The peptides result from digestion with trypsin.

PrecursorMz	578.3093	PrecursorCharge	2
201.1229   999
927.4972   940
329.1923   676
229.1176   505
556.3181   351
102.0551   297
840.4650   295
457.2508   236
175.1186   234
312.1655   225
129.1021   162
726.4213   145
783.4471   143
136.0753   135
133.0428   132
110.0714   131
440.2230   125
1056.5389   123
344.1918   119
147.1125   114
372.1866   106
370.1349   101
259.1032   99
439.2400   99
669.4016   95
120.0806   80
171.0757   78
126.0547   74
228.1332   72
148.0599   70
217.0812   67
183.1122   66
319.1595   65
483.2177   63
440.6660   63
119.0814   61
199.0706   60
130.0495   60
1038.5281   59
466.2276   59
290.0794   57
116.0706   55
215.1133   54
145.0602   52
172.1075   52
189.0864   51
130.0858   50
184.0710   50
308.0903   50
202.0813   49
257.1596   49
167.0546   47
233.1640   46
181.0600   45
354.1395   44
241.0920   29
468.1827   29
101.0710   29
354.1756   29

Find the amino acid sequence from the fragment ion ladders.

The precursor m/z of 578.3093 at charge 2+ translates to a neutral mass of 1154.604 Da.

y fragments, read from the C-terminus, starting with one water and one proton (19.018):
y1 175.1186: +156.1008 = R
y3 329.1923: +154.0737 = a gap that fits G + P (order open)
y4 457.2508: +128.0585 = Q
y5 556.3181: +99.0673 = V
y6 669.4016: +113.0835 = L/I
y7 726.4213: +57.0197 = G
y8 783.4471: +57.0258 = G
y9 840.4650: +57.0179 = G
y10 927.4972: +87.0322 = S
y11 1056.5389: +129.0417 = E
From the end of the y ladder to the whole peptide (MH+): 99.07 = V

What the steps support is VESGGGLVQ{154.0737}R; they leave the rest open. I and L are not distinguished.

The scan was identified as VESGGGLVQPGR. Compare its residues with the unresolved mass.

Gap 154.0737 -> PG (154.074)
Its calculated mass is 1154.604 Da, and the precursor gives 1154.604.

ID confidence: secure, 99%
Annotation:
101.0710	imm Q
102.0551	imm E
145.0602	int. SG
175.1186	y1
184.0710	int. SGG-H2O
189.0864	int. ES-CO
199.0706	int. ES-H2O
201.1229	a2
202.0813	int. SGG
215.1133	y2-NH3
217.0812	int. ES
228.1332	int. VQ
229.1176	b2
259.1032	int. SGGG
312.1655	y3-NH3
329.1923	y3
439.2400	y4-H2O
440.2230	y4-NH3
457.2508	y4
556.3181	y5
669.4016	y6
726.4213	y7
783.4471	y8
840.4650	y9
927.4972	y10
1038.5281	y11-H2O
1056.5389	y11